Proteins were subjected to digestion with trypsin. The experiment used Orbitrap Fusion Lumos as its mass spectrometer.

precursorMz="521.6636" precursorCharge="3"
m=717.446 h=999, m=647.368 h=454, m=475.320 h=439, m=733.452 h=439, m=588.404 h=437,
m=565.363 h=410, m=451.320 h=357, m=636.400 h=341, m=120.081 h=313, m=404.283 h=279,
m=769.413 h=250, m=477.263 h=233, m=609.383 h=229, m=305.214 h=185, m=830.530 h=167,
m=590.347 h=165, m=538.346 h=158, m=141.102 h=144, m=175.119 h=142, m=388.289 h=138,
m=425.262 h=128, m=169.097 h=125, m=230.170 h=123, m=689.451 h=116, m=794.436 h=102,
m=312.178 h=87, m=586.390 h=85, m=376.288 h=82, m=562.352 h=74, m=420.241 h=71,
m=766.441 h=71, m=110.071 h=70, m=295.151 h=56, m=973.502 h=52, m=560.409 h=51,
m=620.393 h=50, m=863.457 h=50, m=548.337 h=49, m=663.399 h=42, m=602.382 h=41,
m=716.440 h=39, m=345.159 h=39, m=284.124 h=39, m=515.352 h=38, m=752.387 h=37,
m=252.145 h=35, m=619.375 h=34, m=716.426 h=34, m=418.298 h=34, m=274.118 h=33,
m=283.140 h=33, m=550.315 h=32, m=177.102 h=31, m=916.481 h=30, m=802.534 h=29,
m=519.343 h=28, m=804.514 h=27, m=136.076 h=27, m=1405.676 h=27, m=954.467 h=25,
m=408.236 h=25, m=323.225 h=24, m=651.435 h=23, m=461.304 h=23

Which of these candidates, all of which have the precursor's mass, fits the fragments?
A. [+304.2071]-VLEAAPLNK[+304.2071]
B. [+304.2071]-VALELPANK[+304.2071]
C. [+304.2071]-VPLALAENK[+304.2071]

Candidate B.

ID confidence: 99%
Fragment assignments: 141.102 int(PA-CO), 169.097 int(PA), 283.140 int(PAN), 305.214 cleaved tag, 376.288 a1, 404.283 b1, 451.320 y1, 475.320 b2, 548.337 y2-NH3, 560.409 a3, 565.363 y2, 588.404 b3, 619.375 y3-NH3, 636.400 y3, 689.451 a4, 716.426 y4-NH3, 717.446 b4, 733.452 y4, 802.534 a5, 830.530 b5